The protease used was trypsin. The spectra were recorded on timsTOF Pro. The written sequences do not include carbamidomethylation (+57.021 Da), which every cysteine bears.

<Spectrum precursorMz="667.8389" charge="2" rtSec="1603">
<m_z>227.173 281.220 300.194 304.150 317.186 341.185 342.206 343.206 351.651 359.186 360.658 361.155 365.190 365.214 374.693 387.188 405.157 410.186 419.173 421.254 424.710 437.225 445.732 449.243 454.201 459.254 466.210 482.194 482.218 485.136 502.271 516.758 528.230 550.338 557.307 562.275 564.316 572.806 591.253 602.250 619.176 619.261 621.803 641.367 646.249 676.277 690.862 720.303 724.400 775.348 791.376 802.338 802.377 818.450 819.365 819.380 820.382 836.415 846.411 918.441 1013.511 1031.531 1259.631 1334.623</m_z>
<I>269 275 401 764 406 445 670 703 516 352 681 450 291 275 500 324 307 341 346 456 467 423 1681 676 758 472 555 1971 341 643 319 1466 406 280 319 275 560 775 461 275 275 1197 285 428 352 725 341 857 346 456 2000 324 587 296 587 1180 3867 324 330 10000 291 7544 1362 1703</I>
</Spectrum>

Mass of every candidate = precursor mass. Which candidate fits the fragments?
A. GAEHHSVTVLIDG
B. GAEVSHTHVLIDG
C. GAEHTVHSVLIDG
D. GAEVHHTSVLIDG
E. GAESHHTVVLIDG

Candidate E, GAESHHTVVLIDG. b and y ions with a match: 8 for A, 7 for B, 7 for C, 7 for D and 11 for E.

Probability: 99%
Peaks accounted for: {"y3": 304.150, "b5": 482.194, "b6": 619.261, "b7": 720.303, "b7^2": 360.658, "b8": 819.380, "b8^2": 410.186, "b9": 918.441, "b10": 1031.531, "b11^2": 572.806, "b12": 1259.631, "b7-H2O^2": 351.651, "b10-H2O": 1013.511, "a5": 454.201, "a8": 791.376, "internal-LI": 227.173, "internal-TVV": 300.194}